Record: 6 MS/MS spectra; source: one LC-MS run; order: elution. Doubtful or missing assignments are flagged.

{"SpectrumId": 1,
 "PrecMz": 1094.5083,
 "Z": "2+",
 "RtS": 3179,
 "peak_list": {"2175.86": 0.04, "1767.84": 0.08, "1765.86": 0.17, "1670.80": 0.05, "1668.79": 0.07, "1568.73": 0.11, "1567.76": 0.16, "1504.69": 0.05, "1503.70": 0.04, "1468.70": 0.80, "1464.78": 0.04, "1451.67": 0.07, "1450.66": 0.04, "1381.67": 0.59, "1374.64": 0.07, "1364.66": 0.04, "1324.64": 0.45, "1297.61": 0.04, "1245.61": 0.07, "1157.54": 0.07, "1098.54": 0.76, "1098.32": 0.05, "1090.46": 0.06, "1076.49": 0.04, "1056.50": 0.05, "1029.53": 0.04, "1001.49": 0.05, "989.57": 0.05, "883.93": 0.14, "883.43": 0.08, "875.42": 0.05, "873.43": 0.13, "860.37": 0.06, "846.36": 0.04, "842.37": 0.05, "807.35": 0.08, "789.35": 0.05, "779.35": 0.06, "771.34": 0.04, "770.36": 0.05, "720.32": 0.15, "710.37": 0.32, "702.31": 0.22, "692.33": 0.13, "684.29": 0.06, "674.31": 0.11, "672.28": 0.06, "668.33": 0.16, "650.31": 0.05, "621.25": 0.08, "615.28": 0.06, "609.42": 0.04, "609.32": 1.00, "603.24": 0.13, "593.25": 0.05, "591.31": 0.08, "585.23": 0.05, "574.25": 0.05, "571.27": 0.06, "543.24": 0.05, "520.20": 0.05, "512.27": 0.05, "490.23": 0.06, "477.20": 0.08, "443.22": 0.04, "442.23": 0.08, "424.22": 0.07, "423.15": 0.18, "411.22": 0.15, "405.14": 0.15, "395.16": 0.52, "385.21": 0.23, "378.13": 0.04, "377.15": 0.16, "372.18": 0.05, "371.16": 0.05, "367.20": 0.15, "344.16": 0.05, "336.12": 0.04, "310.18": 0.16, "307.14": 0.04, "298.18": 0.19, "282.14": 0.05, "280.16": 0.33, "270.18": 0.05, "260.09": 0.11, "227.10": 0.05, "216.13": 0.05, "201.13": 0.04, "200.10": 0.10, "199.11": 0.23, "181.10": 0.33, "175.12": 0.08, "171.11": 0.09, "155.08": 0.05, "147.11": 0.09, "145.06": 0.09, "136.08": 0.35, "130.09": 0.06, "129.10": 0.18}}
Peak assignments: y1 (147.11), y2 (310.18), y3 (411.22), y4 (512.27), y5 (609.32), y6 (710.37), y7 (873.43), y8 (1001.49), y9 (1098.54), y11 (1324.64), y12 (1381.67), y13 (1468.70), y14 (1567.76), y16 (1765.86), y16(2+) (883.43), b3 (260.09), b4 (423.15), b5 (520.20), b6 (621.25), b7 (720.32), b8 (807.35), b11 (1090.46), y1-H2O (129.10), y1-NH3 (130.09), y5-H2O (591.31), y13-NH3 (1451.67), b4-H2O (405.14), b6-H2O (603.24), b7-H2O (702.31), b8-H2O (789.35), b9-H2O (846.36), a4 (395.16), a7 (692.33), a8 (779.35), internal SG (145.06), internal GP (155.08), internal PT-CO (171.11), internal PT-H2O (181.10), internal PT (199.11), internal TV (201.13), internal PE (227.10), internal PTV-H2O (280.16), internal PTV (298.18), internal N(deam)GY (336.12), internal SGPE (371.16), internal PTVS (385.21), internal PTVSG (442.23), internal PQYT (490.23), internal PEPQY (615.28), imm Y (136.08), y16(2+)+i (883.93)
Candidate: SN(deam)GYPTVSGPEPQYTPTTYK
Assignment confidence: near certain
Not ruled out: none
Elemental formula: C98H142N22O35
Calculated mass: 2187.0008 Da
Mass error: +0.6 ppm
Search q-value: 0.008
Protein match: Thiosulfate/3-mercaptopyruvate sulfurtransferase (A0A6C0SMR9)
Measured neutral mass: 2187.002 Da

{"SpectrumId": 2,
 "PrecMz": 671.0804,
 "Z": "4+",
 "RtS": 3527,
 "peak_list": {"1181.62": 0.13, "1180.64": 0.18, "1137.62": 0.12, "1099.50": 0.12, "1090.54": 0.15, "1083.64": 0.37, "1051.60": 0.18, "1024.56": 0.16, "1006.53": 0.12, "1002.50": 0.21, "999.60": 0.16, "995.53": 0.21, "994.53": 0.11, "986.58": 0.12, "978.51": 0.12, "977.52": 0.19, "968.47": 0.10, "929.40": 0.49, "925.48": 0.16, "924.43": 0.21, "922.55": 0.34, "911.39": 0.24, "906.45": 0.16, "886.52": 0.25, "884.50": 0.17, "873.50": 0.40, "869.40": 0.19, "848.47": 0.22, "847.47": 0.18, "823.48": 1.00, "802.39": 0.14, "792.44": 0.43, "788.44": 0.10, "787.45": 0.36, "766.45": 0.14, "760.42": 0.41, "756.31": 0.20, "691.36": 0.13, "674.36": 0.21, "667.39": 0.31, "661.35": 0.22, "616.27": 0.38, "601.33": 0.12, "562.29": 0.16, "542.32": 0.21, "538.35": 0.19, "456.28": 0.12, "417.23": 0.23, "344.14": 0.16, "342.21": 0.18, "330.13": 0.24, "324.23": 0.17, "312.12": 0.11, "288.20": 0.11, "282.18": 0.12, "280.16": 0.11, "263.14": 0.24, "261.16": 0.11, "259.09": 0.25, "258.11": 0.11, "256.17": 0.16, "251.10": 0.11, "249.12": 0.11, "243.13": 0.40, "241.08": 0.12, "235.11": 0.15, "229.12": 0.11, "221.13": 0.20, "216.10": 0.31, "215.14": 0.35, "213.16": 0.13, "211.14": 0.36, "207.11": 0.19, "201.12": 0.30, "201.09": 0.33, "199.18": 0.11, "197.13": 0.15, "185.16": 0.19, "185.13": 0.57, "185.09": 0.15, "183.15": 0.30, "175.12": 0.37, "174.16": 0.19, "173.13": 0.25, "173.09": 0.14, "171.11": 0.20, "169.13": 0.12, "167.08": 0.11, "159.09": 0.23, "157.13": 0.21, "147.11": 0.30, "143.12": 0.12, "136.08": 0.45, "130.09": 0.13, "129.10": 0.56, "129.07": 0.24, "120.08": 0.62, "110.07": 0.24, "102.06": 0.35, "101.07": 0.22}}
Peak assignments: y1 (175.12), y2 (288.20), y4 (538.35), y5 (667.39), y6 (766.45), y7 (823.48), y8 (922.55), y9 (1051.60), y10 (1180.64), b2 (249.12), b5 (616.27), b8 (929.40), b10 (1099.50), b8-H2O (911.39), a2 (221.13), internal VGV (256.17), internal GAE (258.11), internal AEE-H2O (312.12), internal AEE (330.13), imm E (102.06), imm H (110.07), imm F (120.08)
Candidate: TFEHTPSEIGAEEAEEVGVEHLLR at M+2
Assignment confidence: near certain
Not ruled out: none
Elemental formula: C116H179N31O42
Calculated mass: 2678.2824 Da
Protein match: 26S proteasome non-ATPase regulatory subunit 7 (A0A3S8NV43)
Measured neutral mass: 2680.292 Da (M+2 peak)

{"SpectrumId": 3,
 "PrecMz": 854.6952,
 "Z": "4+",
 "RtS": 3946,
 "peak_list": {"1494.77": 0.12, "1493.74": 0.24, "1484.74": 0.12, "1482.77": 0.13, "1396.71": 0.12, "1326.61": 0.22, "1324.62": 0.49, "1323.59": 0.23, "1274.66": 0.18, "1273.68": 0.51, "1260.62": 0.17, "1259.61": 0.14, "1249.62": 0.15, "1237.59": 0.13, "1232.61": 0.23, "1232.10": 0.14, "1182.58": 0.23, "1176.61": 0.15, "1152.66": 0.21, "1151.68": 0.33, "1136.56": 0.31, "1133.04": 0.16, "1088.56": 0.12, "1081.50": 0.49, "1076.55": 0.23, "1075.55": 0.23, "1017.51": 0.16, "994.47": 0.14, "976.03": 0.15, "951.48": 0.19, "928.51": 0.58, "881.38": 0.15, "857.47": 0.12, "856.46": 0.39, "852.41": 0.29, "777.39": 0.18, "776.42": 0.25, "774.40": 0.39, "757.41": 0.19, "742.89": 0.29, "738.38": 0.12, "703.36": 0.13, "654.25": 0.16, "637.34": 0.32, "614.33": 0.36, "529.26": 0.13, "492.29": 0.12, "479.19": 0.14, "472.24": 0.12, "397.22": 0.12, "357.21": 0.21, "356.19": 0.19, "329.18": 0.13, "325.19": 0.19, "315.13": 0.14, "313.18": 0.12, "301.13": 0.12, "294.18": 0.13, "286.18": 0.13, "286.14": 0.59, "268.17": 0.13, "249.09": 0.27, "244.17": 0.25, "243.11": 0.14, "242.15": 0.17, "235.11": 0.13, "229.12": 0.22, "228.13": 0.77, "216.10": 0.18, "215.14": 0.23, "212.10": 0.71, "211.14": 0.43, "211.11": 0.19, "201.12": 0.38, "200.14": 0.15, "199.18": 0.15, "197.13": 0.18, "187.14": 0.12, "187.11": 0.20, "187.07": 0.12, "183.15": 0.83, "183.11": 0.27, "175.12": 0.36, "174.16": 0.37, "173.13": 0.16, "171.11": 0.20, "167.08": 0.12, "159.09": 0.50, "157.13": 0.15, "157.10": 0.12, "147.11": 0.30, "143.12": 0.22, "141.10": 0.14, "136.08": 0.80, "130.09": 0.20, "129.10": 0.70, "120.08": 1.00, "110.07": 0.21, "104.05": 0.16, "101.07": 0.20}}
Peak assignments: y1 (147.11), y2 (294.18), y3(2+) (183.11), y7 (738.38), y8 (852.41), y9 (951.48), y11 (1136.56), y12 (1249.62), y13 (1396.71), y14 (1493.74), y21(2+) (1133.04), y22(2+) (1182.58), y23(2+) (1232.10), b2 (228.13), b3 (325.19), b28(3+) (1017.51), y1-H2O (129.10), y1-NH3 (130.09), y12-NH3 (1232.61), b2-NH3 (211.11), b14-NH3(2+) (774.40), b23-NH3(2+) (1273.68), a2 (200.14), internal VVGG (313.18), internal NTI (329.18), internal PLW (397.22), imm Q (101.07), imm H (110.07), imm F (120.08), imm Y (136.08), imm W (159.09)
Candidate: INPLWNTIVVGGYHDNKPFLGQVNSQGTAFK at M+1
Assignment confidence: toss-up
Not ruled out: INPLWN(deam)TIVVGGYHDNKPFLGQVNSQGTAFK (long shot)
Protein match: Proteasome subunit beta type-4 (A0A3S8NV36)
Measured neutral mass: 3414.752 Da (M+1 peak)

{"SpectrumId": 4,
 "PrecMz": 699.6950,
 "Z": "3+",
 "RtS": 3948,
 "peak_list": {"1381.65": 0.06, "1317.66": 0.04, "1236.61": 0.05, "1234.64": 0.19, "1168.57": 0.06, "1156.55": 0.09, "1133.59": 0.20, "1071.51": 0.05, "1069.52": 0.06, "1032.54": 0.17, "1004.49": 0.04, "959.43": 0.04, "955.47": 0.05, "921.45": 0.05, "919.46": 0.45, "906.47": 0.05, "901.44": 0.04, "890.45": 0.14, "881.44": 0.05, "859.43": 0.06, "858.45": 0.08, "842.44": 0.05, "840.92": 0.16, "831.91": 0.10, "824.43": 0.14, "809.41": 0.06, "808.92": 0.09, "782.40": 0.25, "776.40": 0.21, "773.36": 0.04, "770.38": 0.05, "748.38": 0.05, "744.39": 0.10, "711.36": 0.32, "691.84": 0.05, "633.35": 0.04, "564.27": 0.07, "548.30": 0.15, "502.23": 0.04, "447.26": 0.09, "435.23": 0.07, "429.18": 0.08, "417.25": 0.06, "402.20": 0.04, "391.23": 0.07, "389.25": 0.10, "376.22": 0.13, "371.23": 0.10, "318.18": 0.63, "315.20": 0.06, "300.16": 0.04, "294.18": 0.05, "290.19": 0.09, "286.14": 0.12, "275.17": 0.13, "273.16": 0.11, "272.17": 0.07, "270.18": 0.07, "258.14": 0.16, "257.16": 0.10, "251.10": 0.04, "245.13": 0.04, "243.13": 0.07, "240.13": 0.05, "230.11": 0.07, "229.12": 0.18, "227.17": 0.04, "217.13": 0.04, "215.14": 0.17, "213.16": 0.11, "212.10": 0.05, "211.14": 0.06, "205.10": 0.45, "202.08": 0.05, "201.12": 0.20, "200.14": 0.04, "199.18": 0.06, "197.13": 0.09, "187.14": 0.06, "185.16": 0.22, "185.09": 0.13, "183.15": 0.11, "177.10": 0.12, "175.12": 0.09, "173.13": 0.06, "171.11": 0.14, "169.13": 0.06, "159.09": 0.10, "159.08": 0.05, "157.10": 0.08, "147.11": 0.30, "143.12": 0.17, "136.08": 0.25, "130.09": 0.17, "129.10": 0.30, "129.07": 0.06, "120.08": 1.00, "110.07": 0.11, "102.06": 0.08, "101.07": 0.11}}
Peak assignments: y1 (147.11), y2 (275.17), y3 (376.22), y5 (548.30), y7 (782.40), y8 (919.46), y9 (1032.54), y10 (1133.59), y11 (1234.64), y14(2+) (776.40), y15(2+) (840.92), y16(2+) (890.45), b2 (205.10), b3 (318.18), b4 (417.25), y1-H2O (129.10), y1-NH3 (130.09), y2-H2O (257.16), y2-NH3 (258.14), y14-CH4SO(2+) (744.39), y15-CH4SO(2+) (808.92), y15-H2O(2+) (831.91), y16-CH4SO(2+) (858.45), a2 (177.10), a3 (290.19), a4 (389.25), internal GI-CO (143.12), internal GI (171.11), internal IV-CO (185.16), internal TI-CO (187.14), internal TI-H2O (197.13), internal VE-CO (201.12), internal TQ-H2O (212.10), internal IV (213.16), internal TI (215.14), internal VE (229.12), internal TQ (230.11), internal GIV (270.18), internal VEG (286.14), internal EGL (300.16), internal TATQ (402.20), imm Q (101.07), imm E (102.06), imm H (110.07), imm F (120.08), imm Y (136.08)
Candidate: FGIVEGLM(ox)TTIHAYTATQK
Assignment confidence: near certain
Not ruled out: none
Elemental formula: C94H149N23O29S
Calculated mass: 2096.0612 Da
Mass error: +0.9 ppm
Protein match: Glyceraldehyde-3-phosphate dehydrogenase (A0A6C0SMU3)
Measured neutral mass: 2096.063 Da
Cleavage: one end was not made by the enzyme

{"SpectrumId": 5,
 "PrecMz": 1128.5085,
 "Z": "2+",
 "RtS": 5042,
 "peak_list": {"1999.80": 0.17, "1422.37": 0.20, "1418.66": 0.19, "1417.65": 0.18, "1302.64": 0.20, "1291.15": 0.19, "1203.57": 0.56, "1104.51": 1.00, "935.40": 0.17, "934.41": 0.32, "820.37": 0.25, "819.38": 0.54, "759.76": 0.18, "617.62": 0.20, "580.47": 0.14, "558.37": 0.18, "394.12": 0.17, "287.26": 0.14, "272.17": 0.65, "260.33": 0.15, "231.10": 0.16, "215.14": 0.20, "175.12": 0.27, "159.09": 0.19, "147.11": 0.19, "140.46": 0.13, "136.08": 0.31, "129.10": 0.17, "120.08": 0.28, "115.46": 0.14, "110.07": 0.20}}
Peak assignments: y1 (175.12), y2 (272.17), y6 (819.38), y7 (934.41), y9 (1104.51), y10 (1203.57), y11 (1302.64), a2 (215.14), internal TE (231.10), imm Y (136.08), imm W (159.09)
Candidate: ELSDTEYDVVGLDWTMEPR at M+1
Assignment confidence: very likely
Not ruled out: none
Elemental formula: C98H147N23O36S
Calculated mass: 2254.0100 Da
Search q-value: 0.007
Protein match: Uroporphyrinogen decarboxylase (A0A6C0SMX0)
Measured neutral mass: 2255.002 Da (M+1 peak)

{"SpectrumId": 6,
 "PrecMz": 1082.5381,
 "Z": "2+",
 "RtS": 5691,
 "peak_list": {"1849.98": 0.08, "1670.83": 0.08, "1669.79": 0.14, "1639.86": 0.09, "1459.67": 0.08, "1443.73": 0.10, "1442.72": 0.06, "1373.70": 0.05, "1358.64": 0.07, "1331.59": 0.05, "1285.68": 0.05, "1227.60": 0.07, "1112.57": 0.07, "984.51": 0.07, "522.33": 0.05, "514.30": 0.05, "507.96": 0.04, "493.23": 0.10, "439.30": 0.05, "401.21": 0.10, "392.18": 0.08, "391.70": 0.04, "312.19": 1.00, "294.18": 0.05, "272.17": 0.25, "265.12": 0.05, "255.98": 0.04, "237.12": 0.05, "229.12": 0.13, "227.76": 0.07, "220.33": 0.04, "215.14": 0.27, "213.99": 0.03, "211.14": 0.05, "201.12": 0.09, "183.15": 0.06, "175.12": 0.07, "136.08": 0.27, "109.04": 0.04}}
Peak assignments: y1 (175.12), y2 (272.17), y3 (401.21), y4 (514.30), y8 (984.51), y9 (1112.57), y10 (1227.60), y11 (1358.64), b2 (229.12), b3 (392.18), b4 (493.23), a2 (201.12), internal TPL-H2O (294.18), internal TPL (312.19), imm Y (136.08)
Candidate: DLYTPLTMDQGWNLLEPR at M+2
Assignment confidence: near certain
Not ruled out: none
Elemental formula: C97H148N24O30S
Calculated mass: 2161.0514 Da
Protein match: Proteasome assembly chaperone 2 (A0A3S5HGR9)
Measured neutral mass: 2163.062 Da (M+2 peak)

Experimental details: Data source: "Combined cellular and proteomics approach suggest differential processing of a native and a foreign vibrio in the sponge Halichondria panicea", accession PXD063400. Sample origin: Halichondria panicea. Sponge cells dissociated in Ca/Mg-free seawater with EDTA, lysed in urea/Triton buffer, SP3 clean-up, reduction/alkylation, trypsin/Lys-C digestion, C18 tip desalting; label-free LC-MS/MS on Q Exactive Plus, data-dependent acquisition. Sample conditions: material: dissociated sponge cells. Digestion was done with trypsin. Mass spectrometer Q Exactive Plus, fragmentation HCD.